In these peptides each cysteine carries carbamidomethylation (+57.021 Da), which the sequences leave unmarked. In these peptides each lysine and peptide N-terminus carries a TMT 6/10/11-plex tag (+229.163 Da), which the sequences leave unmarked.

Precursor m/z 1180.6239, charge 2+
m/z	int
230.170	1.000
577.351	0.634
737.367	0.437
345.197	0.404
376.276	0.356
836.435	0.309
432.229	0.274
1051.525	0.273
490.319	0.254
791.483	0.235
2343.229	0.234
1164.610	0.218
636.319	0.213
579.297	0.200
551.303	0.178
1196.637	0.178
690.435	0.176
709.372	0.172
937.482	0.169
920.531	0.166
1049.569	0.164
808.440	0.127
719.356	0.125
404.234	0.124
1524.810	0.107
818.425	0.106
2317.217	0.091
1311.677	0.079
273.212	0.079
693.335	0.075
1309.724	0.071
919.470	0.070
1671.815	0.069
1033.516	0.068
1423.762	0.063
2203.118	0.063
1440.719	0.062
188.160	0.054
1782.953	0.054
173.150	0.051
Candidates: {"DSFGTVTNLFEETISNK": 0.99}
PTMs: only the fixed ones
Elemental formula: C99[13C]8H168N22[15N]2O35
Calculated monoisotopic mass: 2359.2313 Da
Precursor mass error: +0.8 ppm
Bonds covered: 16 of 16
Observed mass: 2359.233 Da
Annotated peaks: cleaved tag (230.170); b1 (345.197); y1 (376.276); a2 (404.234); b2 (432.229); y2 (490.319); a3 (551.303); y3 (577.351); b3 (579.297); b4 (636.319); y4 (690.435); a5 (709.372); b5-H2O (719.356); b5 (737.367); y5 (791.483); a6 (808.440); b6-H2O (818.425); b6 (836.435); b7-H2O (919.470); y6 (920.531); b7 (937.482); b8-H2O (1033.516); y7 (1049.569); b8 (1051.525); b9 (1164.610); y8 (1196.637); y9 (1309.724); b10 (1311.677); y10 (1423.762); b11 (1440.719); y11 (1524.810)

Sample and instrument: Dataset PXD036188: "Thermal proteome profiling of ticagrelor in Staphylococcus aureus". The material is from Staphylococcus aureus. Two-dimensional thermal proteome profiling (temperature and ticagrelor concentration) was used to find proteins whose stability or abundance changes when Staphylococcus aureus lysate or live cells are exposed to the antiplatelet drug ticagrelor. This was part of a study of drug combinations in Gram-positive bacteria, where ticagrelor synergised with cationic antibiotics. The proteins underwent trypsin digestion. The data come from Q Exactive.